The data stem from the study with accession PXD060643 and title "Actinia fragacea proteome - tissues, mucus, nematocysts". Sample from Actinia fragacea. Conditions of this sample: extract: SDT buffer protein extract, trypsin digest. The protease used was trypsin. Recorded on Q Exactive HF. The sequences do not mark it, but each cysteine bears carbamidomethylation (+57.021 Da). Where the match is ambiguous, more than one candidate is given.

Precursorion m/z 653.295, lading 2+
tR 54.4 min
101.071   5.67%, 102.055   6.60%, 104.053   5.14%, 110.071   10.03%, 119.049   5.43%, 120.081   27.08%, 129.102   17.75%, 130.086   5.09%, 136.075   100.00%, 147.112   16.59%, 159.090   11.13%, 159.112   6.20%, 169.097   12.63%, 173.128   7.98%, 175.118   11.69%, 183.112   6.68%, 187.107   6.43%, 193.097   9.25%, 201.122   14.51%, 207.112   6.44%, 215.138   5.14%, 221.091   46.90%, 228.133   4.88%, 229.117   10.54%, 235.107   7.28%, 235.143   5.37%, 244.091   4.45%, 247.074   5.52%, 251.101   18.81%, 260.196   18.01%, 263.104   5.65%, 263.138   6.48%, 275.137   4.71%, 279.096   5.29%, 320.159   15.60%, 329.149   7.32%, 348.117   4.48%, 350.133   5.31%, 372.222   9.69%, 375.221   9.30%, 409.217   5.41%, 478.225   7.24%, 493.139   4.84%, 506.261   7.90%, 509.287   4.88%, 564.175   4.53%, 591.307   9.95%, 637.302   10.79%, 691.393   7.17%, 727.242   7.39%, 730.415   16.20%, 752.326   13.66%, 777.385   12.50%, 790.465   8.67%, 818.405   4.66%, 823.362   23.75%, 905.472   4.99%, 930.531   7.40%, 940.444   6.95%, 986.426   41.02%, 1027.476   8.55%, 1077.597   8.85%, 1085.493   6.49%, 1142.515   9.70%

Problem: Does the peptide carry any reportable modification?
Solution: No, none.

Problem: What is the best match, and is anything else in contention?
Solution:
1. YGVYADMMDLK, probability 99%

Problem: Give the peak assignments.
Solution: 147.112 -> y1, 260.196 -> y2, 375.221 -> y3, 506.261 -> y4, 637.302 -> y5, 752.326 -> y6, 823.362 -> y7, 986.426 -> y8, 1085.493 -> y9, 1142.515 -> y10, 221.091 -> b2, 320.159 -> b3, 129.102 -> y1-H2O, 130.086 -> y1-NH3, 193.097 -> a2, 201.122 -> internal-DL-CO, 207.112 -> internal-YA-CO, 229.117 -> internal-DL, 235.107 -> internal-YA, 235.143 -> internal-VY-CO, 247.074 -> internal-DM, 263.138 -> internal-VY, 350.133 -> internal-YAD, 493.139 -> internal-DMMD, 104.053 -> immonium M, 136.075 -> immonium Y